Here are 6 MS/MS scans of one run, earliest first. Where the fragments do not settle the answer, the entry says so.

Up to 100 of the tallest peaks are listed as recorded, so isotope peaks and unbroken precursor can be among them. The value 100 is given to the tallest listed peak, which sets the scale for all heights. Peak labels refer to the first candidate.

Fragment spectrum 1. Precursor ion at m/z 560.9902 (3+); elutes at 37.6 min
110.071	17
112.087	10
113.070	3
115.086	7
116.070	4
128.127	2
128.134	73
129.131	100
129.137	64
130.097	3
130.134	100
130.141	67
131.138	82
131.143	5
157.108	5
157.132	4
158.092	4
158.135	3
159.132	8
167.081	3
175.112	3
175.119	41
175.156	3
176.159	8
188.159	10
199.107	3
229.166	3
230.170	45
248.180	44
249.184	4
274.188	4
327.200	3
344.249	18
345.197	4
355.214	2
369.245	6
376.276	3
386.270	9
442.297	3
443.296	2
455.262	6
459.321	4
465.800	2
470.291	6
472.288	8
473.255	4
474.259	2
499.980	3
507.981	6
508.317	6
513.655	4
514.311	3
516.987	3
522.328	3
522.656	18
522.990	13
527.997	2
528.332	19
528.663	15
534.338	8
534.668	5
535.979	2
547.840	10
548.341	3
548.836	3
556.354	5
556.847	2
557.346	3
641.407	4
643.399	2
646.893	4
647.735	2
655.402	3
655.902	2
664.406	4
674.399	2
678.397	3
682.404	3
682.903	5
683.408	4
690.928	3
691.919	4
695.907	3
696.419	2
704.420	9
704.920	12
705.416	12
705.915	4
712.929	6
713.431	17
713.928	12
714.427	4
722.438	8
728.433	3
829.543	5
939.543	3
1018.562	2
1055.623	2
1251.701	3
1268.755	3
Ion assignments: 112.09 [immonium R-NH3], 128.13 [reporter], 128.13 [reporter], 129.13 [reporter], 129.14 [reporter], 130.13 [reporter], 130.14 [reporter], 131.14 [reporter], 131.14 [reporter], 157.11 [y1-H2O], 158.09 [y1-NH3], 175.12 [y1], 230.17 [whole tag], 274.19 [y2], 327.20 [b4-H3PO4^2+], 386.27 [b1], 455.26 [y4-NH3], 459.32 [a2], 465.80 [y6^2+], 470.29 [b2-NH3], 472.29 [y4], 528.33 [precursor-H3PO4^3+], 528.66 [precursor-H3PO4^3+ isotope], 548.84 [y8-H3PO4^2+], 556.35 [b6-H3PO4^2+], 655.40 [b8-H3PO4^2+], 655.90 [b8-H3PO4^2+ isotope], 829.54 [y5]
Candidates, best first:
- (+229.16)-RTPS(+79.97)TK(+229.16)PTVR (90%)
- (+229.16)-RT(+79.97)PSTK(+229.16)PTVR (5%)
Residues whose order the peaks leave open: T2-S4, P7-T8

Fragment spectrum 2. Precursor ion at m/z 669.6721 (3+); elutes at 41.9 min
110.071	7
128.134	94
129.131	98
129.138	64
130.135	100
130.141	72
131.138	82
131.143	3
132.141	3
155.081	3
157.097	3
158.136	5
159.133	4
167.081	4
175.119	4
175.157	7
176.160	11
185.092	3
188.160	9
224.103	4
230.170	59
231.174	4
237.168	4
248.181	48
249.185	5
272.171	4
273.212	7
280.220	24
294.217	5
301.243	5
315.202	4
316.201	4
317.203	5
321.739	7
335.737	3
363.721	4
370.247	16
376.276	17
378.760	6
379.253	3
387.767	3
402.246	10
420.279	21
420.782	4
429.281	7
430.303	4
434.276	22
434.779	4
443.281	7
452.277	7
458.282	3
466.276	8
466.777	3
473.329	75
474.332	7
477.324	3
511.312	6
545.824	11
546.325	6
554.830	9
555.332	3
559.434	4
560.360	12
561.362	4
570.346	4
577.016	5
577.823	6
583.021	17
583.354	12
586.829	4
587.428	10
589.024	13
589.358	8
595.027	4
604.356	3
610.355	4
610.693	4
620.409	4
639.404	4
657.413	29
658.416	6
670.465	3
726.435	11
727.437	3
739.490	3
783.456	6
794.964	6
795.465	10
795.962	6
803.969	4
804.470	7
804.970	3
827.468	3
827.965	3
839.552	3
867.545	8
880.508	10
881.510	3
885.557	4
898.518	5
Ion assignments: 128.13 [reporter], 129.13 [reporter], 129.14 [reporter], 130.14 [reporter], 130.14 [reporter], 131.14 [reporter], 131.14 [reporter], 132.14 [reporter isotope], 230.17 [whole tag], 231.17 [whole tag isotope], 237.17 [y2^2+], 272.17 [y3-NH3^2+], 294.22 [b1^2+], 363.72 [y5-H3PO4^2+], 376.28 [y1], 402.25 [b3-H3PO4^2+], 466.28 [b4-H3PO4^2+], 466.78 [b4-H3PO4^2+ isotope], 473.33 [y2], 474.33 [y2 isotope], 559.43 [a1], 560.36 [y3], 561.36 [y3 isotope], 587.43 [b1], 639.40 [y4-H2O], 657.41 [y4], 658.42 [y4 isotope], 670.47 [b2-CH4SO], 726.44 [y5-H3PO4], 727.44 [y5-H3PO4 isotope], 783.46 [y6-H3PO4], 880.51 [y7-H3PO4], 881.51 [y7-H3PO4 isotope]
Candidates, best first:
- (+229.16)-K(+229.16)M(+15.99)S(+79.97)QPGS(+79.97)PSPK(+229.16) (99%)
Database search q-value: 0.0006 | Residues whose order the peaks leave open: M2-S7

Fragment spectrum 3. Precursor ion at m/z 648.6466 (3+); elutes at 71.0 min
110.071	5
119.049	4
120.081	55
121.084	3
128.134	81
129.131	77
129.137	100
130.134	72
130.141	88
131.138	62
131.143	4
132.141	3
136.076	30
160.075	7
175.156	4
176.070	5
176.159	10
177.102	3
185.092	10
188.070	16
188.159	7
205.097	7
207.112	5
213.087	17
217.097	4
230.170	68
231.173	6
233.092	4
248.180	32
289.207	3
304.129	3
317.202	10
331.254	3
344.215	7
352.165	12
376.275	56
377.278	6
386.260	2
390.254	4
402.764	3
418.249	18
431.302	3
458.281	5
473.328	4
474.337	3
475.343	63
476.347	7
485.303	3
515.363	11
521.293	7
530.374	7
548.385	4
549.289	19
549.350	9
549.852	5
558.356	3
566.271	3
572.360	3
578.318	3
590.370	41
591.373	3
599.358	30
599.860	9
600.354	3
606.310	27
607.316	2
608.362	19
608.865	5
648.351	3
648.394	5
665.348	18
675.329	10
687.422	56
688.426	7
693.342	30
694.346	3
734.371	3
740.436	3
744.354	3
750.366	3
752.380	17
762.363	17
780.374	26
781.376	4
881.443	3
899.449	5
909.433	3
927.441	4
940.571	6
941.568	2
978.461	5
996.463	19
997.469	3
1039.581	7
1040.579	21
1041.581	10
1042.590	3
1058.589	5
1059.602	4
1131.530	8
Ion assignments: 120.08 [immonium F], 121.08 [immonium F isotope], 128.13 [reporter], 129.13 [reporter], 129.14 [reporter], 130.13 [reporter], 130.14 [reporter], 131.14 [reporter], 131.14 [reporter], 132.14 [reporter isotope], 136.08 [immonium Y], 185.09 [int. PD-CO], 213.09 [int. PD], 230.17 [whole tag], 231.17 [whole tag isotope], 289.21 [a1], 317.20 [b1], 344.22 [y4^2+], 376.28 [y1], 377.28 [y1 isotope], 390.25 [a2], 418.25 [b2], 475.34 [y2], 476.35 [y2 isotope], 521.29 [a3], 549.29 [b3], 572.36 [y3-H2O], 578.32 [a4], 590.37 [y3], 591.37 [y3 isotope], 606.31 [b4], 607.32 [b4 isotope], 665.35 [a5], 675.33 [b5-H2O], 687.42 [y4], 688.43 [y4 isotope], 693.34 [b5], 694.35 [b5 isotope], 752.38 [a6], 762.36 [b6-H2O], 780.37 [b6], 781.38 [b6 isotope], 899.45 [a7], 909.43 [b7-H2O], 927.44 [b7], 996.46 [b8-H3PO4], 997.47 [b8-H3PO4 isotope]
Candidates, best first:
- (+229.16)-STMGSSFS(+79.97)YPDVK(+229.16) (80%)
- (+229.16)-STMGSSFSY(+79.97)PDVK(+229.16) (15%)

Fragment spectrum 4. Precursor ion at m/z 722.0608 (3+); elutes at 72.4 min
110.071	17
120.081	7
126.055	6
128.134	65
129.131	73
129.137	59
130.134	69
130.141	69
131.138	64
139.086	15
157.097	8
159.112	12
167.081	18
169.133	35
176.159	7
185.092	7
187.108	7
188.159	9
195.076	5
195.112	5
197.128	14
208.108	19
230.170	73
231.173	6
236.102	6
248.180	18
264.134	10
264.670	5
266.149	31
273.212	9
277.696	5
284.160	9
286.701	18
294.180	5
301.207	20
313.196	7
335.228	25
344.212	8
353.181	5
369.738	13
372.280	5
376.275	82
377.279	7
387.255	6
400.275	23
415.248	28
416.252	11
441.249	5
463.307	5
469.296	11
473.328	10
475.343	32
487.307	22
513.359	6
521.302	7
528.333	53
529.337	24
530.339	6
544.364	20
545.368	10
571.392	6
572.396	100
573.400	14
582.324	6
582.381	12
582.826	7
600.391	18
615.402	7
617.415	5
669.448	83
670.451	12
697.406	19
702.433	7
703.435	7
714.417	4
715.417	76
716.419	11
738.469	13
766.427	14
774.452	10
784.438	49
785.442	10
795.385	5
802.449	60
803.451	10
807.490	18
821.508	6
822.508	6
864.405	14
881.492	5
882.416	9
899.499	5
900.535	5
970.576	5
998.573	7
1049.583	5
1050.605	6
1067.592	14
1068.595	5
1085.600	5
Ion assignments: 128.13 [reporter], 129.13 [reporter], 129.14 [reporter], 130.13 [reporter], 130.14 [reporter], 131.14 [reporter], 157.10 [int. VG], 159.11 [int. VS-CO], 167.08 [int. SP-H2O], 169.13 [int. PV-CO], 185.09 [int. SP], 187.11 [int. VS], 195.11 [int. PP], 197.13 [int. PV], 230.17 [whole tag], 231.17 [whole tag isotope], 266.15 [int. SPV-H2O], 273.21 [a1], 284.16 [int. SPV], 286.70 [y3^2+], 294.18 [int. PPV], 301.21 [b1], 335.23 [y4^2+], 369.74 [y5-H3PO4^2+], 372.28 [a2], 376.28 [y1], 377.28 [y1 isotope], 400.28 [b2], 469.30 [b3-H2O], 475.34 [y2], 487.31 [b3], 572.40 [y3], 573.40 [y3 isotope], 582.38 [b4-H2O], 600.39 [b4], 669.45 [y4], 670.45 [y4 isotope], 697.41 [b5-H2O], 715.42 [b5], 716.42 [b5 isotope], 738.47 [y5-H3PO4], 774.45 [a6], 784.44 [b6-H2O], 785.44 [b6-H2O isotope], 802.45 [b6], 803.45 [b6 isotope], 881.49 [b7-H2O], 899.50 [b7], 970.58 [a8], 998.57 [b8], 1067.59 [b9-H2O], 1068.60 [b9-H2O isotope], 1085.60 [b9]
Candidates, best first:
- (+229.16)-AVSLDSPVSVGSS(+79.97)PPVK(+229.16) (95%)
Residues whose order the peaks leave open: V10-S13

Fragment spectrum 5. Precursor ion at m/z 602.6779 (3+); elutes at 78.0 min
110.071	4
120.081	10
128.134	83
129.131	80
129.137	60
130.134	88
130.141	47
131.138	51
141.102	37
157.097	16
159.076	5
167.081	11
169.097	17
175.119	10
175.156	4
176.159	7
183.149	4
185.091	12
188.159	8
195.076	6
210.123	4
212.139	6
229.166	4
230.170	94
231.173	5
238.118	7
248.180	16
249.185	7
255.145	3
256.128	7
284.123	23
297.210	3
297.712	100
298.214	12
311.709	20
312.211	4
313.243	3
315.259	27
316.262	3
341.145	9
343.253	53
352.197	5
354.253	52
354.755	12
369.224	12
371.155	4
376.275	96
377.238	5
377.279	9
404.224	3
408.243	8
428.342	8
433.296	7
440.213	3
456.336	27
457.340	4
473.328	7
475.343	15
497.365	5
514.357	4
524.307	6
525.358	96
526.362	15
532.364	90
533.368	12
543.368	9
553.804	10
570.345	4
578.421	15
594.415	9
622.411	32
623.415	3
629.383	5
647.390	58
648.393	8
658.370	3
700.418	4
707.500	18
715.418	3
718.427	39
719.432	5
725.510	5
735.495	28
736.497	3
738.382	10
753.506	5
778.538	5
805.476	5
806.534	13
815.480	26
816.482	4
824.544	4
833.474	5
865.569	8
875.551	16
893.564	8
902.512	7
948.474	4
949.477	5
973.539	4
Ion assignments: 128.13 [reporter], 129.13 [reporter], 129.14 [reporter], 130.13 [reporter], 130.14 [reporter], 131.14 [reporter], 141.10 [int. PA-CO], 157.10 [int. GV], 159.08 [int. AS], 167.08 [int. SP-H2O], 169.10 [int. PA], 185.09 [int. SP], 230.17 [whole tag], 231.17 [whole tag isotope], 238.12 [int. ASP-H2O], 256.13 [int. ASP], 284.12 [int. PAD], 315.26 [a1], 316.26 [a1 isotope], 341.15 [int. PADG], 343.25 [b1], 371.16 [int. SPAD], 376.28 [y1], 377.28 [y1 isotope], 408.24 [y6^2+], 428.34 [a2], 440.21 [int. PADGV], 456.34 [b2], 457.34 [b2 isotope], 475.34 [y2], 514.36 [y3-H2O], 525.36 [b3-H3PO4], 526.36 [b3-H3PO4 isotope], 532.36 [y3], 533.37 [y3 isotope], 622.41 [b4-H3PO4], 623.42 [b4-H3PO4 isotope], 629.38 [y4-H2O], 647.39 [y4], 648.39 [y4 isotope], 700.42 [y5-H2O], 718.43 [y5], 719.43 [y5 isotope], 735.50 [b5-H3PO4], 736.50 [b5-H3PO4 isotope], 805.48 [a5], 806.53 [b6-H3PO4], 815.48 [y6], 816.48 [y6 isotope], 833.47 [b5], 893.56 [b7-H3PO4], 902.51 [y7], 973.54 [y8]
Candidates, best first:
- (+229.16)-LIS(+79.97)PLASPADGVK(+229.16) (99%)
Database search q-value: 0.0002 | Residues whose order the peaks leave open: S3-L5

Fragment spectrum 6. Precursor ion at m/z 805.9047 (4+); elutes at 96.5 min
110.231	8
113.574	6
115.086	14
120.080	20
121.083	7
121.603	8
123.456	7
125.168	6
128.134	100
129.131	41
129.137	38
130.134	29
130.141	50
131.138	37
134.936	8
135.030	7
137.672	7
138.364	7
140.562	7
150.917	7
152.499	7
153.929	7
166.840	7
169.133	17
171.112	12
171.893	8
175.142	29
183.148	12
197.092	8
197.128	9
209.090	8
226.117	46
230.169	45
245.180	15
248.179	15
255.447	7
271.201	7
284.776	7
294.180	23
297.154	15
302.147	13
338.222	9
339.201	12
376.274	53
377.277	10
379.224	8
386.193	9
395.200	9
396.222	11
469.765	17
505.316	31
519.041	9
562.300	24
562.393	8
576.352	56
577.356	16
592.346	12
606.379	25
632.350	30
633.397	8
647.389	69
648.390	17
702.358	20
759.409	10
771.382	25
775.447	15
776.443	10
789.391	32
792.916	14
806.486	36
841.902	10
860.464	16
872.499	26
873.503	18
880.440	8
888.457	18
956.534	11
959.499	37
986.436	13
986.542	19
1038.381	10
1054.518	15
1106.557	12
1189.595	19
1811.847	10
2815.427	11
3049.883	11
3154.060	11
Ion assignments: 120.08 [immonium F], 128.13 [reporter], 129.13 [reporter], 129.14 [reporter], 130.13 [reporter], 130.14 [reporter], 131.14 [reporter], 230.17 [whole tag], 297.15 [int. PQA], 339.20 [int. PLQ], 376.27 [y1], 377.28 [y1 isotope], 379.22 [y5-H2O^2+], 396.22 [int. PLQG], 505.32 [y2], 562.30 [b4], 576.35 [y3], 577.36 [y3 isotope], 647.39 [y4], 648.39 [y4 isotope], 702.36 [b6-H3PO4], 775.45 [y5], 776.44 [y5 isotope], 789.39 [b7-H3PO4], 872.50 [y6], 873.50 [y6 isotope], 888.46 [b8-H3PO4], 959.50 [b9-H3PO4], 986.44 [b8], 986.54 [y7], 1106.56 [b10-H3PO4]
Candidates, best first:
- (+229.16)-SSGTAS(+79.97)SVAFT(+79.97)PLQGLEIVNPQAAEK(+229.16) (80%)
- (+229.16)-SSGTASS(+79.97)VAFT(+79.97)PLQGLEIVNPQAAEK(+229.16) (10%)

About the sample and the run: Origin (species): Homo sapiens. Proteolysis: trypsin. Tandem mass spectra were obtained on Q Exactive.